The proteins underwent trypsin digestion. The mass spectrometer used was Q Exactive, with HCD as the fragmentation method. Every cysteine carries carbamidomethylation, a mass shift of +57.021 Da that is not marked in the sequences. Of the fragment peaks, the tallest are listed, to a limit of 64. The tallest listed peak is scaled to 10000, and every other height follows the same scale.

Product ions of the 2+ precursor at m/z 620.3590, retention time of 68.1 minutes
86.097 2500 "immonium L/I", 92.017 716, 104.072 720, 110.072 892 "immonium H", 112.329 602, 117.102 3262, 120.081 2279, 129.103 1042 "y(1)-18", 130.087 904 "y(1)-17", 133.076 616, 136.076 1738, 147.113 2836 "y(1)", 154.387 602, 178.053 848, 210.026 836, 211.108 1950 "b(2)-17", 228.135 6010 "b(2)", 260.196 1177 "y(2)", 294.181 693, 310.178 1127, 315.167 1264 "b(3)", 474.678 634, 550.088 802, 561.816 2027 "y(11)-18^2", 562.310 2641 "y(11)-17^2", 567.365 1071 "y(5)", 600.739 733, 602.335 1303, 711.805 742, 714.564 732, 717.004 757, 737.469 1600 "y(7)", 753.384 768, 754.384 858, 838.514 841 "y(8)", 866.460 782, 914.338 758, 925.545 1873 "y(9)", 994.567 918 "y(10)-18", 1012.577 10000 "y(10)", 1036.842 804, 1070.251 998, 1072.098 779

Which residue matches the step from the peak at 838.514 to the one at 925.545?
Measured gap 87.031 versus residue mass 87.032: a match to serine (S).

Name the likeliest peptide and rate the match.
  VQSSTGLAHVLK - near certain, 99%